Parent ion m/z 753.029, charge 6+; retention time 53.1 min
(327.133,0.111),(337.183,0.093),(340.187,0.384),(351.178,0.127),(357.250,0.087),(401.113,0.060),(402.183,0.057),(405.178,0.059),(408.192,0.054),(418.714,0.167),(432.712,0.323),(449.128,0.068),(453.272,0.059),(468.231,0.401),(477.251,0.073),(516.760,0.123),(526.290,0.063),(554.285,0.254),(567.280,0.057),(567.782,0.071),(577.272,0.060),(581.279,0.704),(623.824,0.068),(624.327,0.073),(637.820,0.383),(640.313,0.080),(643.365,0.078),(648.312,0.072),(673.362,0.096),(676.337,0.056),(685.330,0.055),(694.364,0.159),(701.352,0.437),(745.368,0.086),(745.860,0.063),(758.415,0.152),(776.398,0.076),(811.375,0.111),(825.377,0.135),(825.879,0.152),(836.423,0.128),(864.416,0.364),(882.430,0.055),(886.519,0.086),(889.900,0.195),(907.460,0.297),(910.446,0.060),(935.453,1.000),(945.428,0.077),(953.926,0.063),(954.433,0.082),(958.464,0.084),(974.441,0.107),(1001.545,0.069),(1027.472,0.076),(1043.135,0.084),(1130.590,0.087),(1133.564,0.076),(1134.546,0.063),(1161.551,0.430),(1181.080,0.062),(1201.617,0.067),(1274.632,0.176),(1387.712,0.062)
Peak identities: 357.250 is y3 | 886.519 is y8 | 1001.545 is y9 | 1130.590 is y10 | 1201.617 is y11 | 745.368 is y13²⁺ | 825.377 is y14²⁺ | 889.900 is y15²⁺ | 953.926 is y16²⁺ | 1027.472 is y17²⁺ | 554.285 is b4 | 701.352 is b5 | 351.178 is b5²⁺ | 864.416 is b6 | 432.712 is b6²⁺ | 935.453 is b7 | 468.231 is b7²⁺ | 516.760 is b8²⁺ | 1161.551 is b9 | 581.279 is b9²⁺ | 1274.632 is b10 | 637.820 is b10²⁺ | 1387.712 is b11 | 694.364 is b11²⁺ | 676.337 is b16³⁺ | 1181.080 is b19²⁺ | 526.290 is a4 | 673.362 is a5 | 836.423 is a6 | 907.460 is a7 | 327.133 is int YY | 340.187 is int PEL | 402.183 is int GAC[Carbamidomethyl]L | 405.178 is int FQE | 408.192 is int PYF | 449.128 is int C[Carbamidomethyl]C[Carbamidomethyl]Q | 453.272 is int PELL | 825.879 is y14²⁺ 13C | 954.433 is y16²⁺ 13C
Candidates, best first:
- RHPYFYAPELLYYANKYNGVFQEC[Carbamidomethyl]C[Carbamidomethyl]QAEDKGAC[Carbamidomethyl]LLPK	0.99
PTMs: carbamidomethylation on C24, carbamidomethylation on C25 and carbamidomethylation on C33 | Share of listed intensity explained: 79% | Cleavages seen: 20 of 36 | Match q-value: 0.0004 | Source protein: Albumin (ALB, P02769) | Residues: 168-204 | Protein's organism: Bos taurus | Neutral mass: 4512.130 Da

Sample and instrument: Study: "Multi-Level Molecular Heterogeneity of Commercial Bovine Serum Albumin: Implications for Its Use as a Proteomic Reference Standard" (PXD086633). Sample origin: Bos taurus. Experimental condition: material: commercial serum albumin preparation; commercial source: VWR; extract: reduced, carbamidomethylated, trypsin digest. Protease: trypsin. MS2 spectra: HCD, acquired on Q Exactive.